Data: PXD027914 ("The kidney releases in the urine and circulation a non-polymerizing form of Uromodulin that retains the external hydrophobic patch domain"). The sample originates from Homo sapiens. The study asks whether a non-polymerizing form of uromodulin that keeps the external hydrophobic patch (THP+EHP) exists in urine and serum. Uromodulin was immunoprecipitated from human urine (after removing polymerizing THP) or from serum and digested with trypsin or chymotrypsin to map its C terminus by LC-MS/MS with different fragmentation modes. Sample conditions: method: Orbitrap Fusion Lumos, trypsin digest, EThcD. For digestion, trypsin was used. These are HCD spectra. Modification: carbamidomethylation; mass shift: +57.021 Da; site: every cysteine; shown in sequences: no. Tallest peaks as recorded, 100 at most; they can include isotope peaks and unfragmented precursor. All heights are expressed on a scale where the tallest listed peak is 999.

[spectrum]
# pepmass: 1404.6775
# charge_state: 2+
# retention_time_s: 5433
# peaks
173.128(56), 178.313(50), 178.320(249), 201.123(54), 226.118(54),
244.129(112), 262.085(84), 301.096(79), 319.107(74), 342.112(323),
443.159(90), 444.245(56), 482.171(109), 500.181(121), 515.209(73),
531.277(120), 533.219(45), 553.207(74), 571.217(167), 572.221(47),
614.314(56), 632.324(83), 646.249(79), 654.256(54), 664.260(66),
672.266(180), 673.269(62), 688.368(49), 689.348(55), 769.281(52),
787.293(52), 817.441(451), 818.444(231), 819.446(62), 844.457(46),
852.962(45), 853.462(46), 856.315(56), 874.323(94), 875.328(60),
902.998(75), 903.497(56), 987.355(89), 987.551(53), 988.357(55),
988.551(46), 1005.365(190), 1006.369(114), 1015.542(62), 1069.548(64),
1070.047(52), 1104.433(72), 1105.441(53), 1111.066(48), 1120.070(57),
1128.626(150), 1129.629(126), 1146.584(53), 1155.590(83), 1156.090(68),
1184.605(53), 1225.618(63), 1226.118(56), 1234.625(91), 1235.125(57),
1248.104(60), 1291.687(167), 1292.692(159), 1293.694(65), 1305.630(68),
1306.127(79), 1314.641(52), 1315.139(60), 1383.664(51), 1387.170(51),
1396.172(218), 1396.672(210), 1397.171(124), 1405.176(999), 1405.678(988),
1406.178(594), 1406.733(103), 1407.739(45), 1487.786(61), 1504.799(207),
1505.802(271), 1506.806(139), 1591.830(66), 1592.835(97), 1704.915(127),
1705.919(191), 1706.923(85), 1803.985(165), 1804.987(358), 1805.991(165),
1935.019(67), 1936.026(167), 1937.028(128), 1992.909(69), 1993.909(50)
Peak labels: 173.128 -> a2; 201.123 -> b2; 244.129 -> DK internal; 262.085 -> TC internal; 301.096 -> GTC-H2O internal; 319.107 -> GTC internal; 342.112 -> y2; 443.159 -> y3; 444.245 -> b4; 482.171 -> y4-H2O; 500.181 -> y4; 531.277 -> b5; 553.207 -> y5-H2O; 571.217 -> y5; 572.221 -> y5 M+1; 614.314 -> b6-H2O; 632.324 -> b6; 654.256 -> y6-H2O; 672.266 -> y6; 673.269 -> y6 M+1; 688.368 -> PTLYNV internal; 689.348 -> b7; 769.281 -> y7-H2O; 787.293 -> y7; 817.441 -> b8; 818.444 -> b8 M+1; 819.446 -> b8 M+2; 852.962 -> b16++; 853.462 -> b16++ M+1; 856.315 -> y8-H2O; 874.323 -> y8; 875.328 -> y8 M+1; 987.355 -> y9-H2O; 987.551 -> a10; 988.357 -> y9-H2O M+1; 988.551 -> a10 M+1; 1005.365 -> y9; 1006.369 -> y9 M+1; 1015.542 -> b10; 1104.433 -> y10; 1105.441 -> y10 M+1; 1111.066 -> b21-NH3++; 1128.626 -> b11; 1129.629 -> b11 M+1; 1146.584 -> b22-NH3++; 1225.618 -> b24-NH3++; 1226.118 -> b24-NH3++ M+1; 1291.687 -> b12; 1292.692 -> b12 M+1; 1293.694 -> b12 M+2; 1305.630 -> b25-NH3++; 1306.127 -> b25-NH3++ M+1; 1396.172 -> precursor-NH3++; 1396.672 -> precursor-NH3++ M+1; 1397.171 -> precursor-NH3++ M+2; 1487.786 -> b14-NH3; 1504.799 -> b14; 1505.802 -> b14 M+1; 1506.806 -> b14 M+2; 1591.830 -> b15; 1592.835 -> b15 M+1; 1704.915 -> b16; 1705.919 -> b16 M+1; 1706.923 -> b16 M+2; 1803.985 -> b17; 1935.019 -> b18
Likeliest peptide: TVDKSTGKPTLYNVSLVMSDTAGTCY
Certainty: very high, 99%
Modified residues: only the fixed ones
Formula: C120H194N30O43S2
Precursor error: +1.7 ppm
Share of listed intensity explained: 57%
Bond coverage: 20 of 25
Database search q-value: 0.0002
Taxon: Homo sapiens